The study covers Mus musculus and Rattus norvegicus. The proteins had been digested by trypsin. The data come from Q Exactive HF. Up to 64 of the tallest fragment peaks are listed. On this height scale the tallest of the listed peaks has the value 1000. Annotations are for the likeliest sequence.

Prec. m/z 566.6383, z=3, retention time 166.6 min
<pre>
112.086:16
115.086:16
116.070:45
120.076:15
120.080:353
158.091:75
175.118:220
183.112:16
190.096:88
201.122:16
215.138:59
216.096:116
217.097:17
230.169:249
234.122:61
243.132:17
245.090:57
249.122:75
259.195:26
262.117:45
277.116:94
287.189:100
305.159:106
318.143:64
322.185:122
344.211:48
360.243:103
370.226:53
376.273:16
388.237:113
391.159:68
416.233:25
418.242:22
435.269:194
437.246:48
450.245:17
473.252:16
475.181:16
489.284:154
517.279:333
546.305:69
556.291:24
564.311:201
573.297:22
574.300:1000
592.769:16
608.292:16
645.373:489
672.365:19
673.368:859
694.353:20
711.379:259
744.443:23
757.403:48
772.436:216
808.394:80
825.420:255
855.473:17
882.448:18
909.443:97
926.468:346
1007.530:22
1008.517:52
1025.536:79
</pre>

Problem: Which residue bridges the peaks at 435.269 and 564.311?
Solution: The gap comes to 129.042. The residue that fits is glutamate (E), residue mass 129.043.

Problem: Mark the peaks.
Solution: 574.30 (b4+), 673.37 (b5+), 645.37 (a5+), 120.08 (immonium F), 926.47 (y7+), 517.28 (b3+), 711.38 (y5+), 825.42 (y6+), 230.17 (cleaved tag), 175.12 (y1+), 772.44 (b6+), 564.31 (y4+), 435.27 (y3+), 489.28 (a3+), 322.19 (y2+), 216.10 (int TN), 388.24 (b2+), 305.16 (y2-NH3+), 360.24 (a2+), 287.19 (b1+), 909.44 (y7-NH3+), 277.12 (int FE), 808.39 (y6-NH3+), 1025.54 (y8+), 158.09 (y1-NH3+), 249.12 (int FE-CO), 546.31 (y4-H2O+), 391.16 (int NFE), 234.12 (int NF-CO), 215.14 (int EI-CO), 370.23 (b2-H2O+), 1008.52 (y8-NH3+), 262.12 (int NF), 259.20 (a1+), 556.29 (b4-H2O+), 744.44 (a6+), 418.24 (y3-NH3+), 1007.53 (y8-H2O+), 694.35 (y5-NH3+), 855.47 (b7-H2O+), 243.13 (int EI), 183.11 (int VT-H2O), 201.12 (int VT), 112.09 (immonium R-NH3)

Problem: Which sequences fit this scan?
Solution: (+229.16)-GTQ(+0.98)GVVTNFEIFR
Certainty: almost certain
Lower-ranked matches: none close

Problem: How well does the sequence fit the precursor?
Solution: Since the calculated m/z is 566.6402, the error works out to -3.3 ppm.

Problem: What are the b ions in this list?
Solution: b1, b2, b3, b4, b5 and b6.

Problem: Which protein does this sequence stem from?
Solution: Eukaryotic translation initiation factor 3 subunit B (Eif3b, Q8JZQ9, Mus musculus), residues 525 to 537 (shared; other genes: 1).